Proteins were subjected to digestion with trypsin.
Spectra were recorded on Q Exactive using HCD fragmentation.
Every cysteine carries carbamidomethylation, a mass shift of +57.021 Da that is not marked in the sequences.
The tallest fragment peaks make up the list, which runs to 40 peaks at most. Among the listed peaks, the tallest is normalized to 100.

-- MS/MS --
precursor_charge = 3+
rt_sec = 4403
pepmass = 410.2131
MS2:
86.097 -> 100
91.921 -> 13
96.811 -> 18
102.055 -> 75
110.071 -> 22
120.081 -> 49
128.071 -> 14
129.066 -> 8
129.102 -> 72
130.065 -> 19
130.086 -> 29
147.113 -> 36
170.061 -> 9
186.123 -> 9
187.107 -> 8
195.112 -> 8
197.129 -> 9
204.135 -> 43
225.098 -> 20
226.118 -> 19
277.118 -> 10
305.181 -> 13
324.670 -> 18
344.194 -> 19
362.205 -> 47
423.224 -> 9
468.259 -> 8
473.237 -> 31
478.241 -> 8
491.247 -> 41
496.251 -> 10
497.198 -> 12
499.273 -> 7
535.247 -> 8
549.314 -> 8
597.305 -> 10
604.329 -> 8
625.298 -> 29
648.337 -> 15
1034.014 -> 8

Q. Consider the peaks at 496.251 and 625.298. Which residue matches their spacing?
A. It works out to 129.047, which fits glutamate (E) (residue mass 129.043).

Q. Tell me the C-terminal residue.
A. Lysine, i.e. K.

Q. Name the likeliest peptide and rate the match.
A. KYGFEIEGTGK
Confidence: 99%

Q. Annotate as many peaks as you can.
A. 147.113 -> y1; 204.135 -> y2; 305.181 -> y3; 362.205 -> y4; 491.247 -> y5; 604.329 -> y6; 496.251 -> b4; 625.298 -> b5; 129.102 -> y1-H2O; 130.086 -> y1-NH3; 186.123 -> y2-H2O; 187.107 -> y2-NH3; 344.194 -> y4-H2O; 473.237 -> y5-H2O; 478.241 -> b4-H2O; 468.259 -> a4; 597.305 -> a5; 277.118 -> FE internal; 86.097 -> imm L/I; 102.055 -> imm E; 120.081 -> imm F

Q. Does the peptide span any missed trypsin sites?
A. No cut occurred after K1, so the count is 1.

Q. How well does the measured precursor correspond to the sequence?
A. The theoretical m/z is 410.2118, which gives an error of +3.2 ppm.